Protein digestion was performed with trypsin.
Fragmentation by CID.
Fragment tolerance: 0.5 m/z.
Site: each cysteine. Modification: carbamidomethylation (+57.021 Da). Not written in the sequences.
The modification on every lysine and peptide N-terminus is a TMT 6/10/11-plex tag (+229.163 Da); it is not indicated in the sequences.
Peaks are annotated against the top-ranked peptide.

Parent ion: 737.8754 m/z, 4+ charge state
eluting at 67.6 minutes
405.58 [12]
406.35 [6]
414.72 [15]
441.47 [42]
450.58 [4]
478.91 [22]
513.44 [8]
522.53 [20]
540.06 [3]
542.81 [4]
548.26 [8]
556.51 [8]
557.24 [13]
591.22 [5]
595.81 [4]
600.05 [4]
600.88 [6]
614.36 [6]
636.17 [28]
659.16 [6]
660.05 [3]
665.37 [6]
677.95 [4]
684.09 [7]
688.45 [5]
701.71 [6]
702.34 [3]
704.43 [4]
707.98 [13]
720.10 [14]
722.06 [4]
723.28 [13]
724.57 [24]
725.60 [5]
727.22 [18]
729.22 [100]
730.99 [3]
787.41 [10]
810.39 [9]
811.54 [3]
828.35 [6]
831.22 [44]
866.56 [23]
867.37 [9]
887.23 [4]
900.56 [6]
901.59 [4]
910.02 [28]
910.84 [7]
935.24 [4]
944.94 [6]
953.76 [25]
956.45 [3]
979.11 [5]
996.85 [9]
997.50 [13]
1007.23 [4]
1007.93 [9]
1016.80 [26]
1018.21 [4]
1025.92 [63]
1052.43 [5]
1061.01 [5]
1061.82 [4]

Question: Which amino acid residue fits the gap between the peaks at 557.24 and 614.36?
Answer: The gap is 57.12, which matches glycine (G), residue mass 57.02.

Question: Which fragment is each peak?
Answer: {"478.91": "b8(2+)", "557.24": "b3", "614.36": "b4", "636.17": "y17(3+)", "707.98": "y20(3+)", "723.28": "y12(2+)", "787.41": "y13(2+) or y7-H2O", "810.39": "b6-H2O", "811.54": "b6-H2O M+1", "828.35": "b6", "831.22": "y14(2+)", "866.56": "y15(2+)", "910.02": "y16(2+)", "953.76": "y17(2+)", "956.45": "b8", "996.85": "y18(2+)", "1025.92": "y19(2+)", "1061.01": "y20(2+)"}

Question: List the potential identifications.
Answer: VLDGLTAGSSSASQQQQQQQHPPGNR (0.99)

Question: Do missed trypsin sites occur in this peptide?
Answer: None present.

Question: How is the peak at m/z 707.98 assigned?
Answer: The peak at m/z 707.98 belongs to y20(3+), i.e. the last 20 residues (AGSSSASQQQQQQQHPPGNR), charge 3+.